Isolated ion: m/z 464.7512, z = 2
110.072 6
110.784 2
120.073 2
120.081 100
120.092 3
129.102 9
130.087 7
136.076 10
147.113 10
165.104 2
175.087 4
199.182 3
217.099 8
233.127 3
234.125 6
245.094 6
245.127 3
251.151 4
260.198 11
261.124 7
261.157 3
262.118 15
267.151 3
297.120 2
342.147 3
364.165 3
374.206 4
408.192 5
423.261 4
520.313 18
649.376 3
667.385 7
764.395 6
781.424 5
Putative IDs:
* FNFPYLK | 99%
Modified residues: none
Intensity explained: 82%
Bonds covered: 6 of 6
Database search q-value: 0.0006
Observed mass: 927.488 Da
Order taken from the database: none
Fragment ions: 120.08 = immonium F | 129.10 = y1-18 | 130.09 = y1-17 | 136.08 = immonium Y | 147.11 = y1 | 233.13 = int PY-28 | 234.13 = a2 | 245.09 = b2-17 | 245.13 = int FP | 260.20 = y2 | 261.12 = int PY | 262.12 = b2 | 374.21 = int PYL | 408.19 = int FPY | 423.26 = y3 | 520.31 = y4 | 667.39 = y5 | 764.40 = y6-17 | 781.42 = y6

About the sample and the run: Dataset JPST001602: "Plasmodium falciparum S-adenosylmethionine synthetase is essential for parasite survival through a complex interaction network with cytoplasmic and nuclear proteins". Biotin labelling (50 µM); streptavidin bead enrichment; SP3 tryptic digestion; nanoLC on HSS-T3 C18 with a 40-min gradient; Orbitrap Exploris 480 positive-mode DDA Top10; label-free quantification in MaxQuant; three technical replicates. Sample details: organism: Plasmodium falciparum; strain: NF54; extract: streptavidin pull-down of biotinylated proteins; method: nanoLC-MS/MS Orbitrap Exploris 480 DDA positive mode. Proteolysis: trypsin. Which fragmentation method? HCD.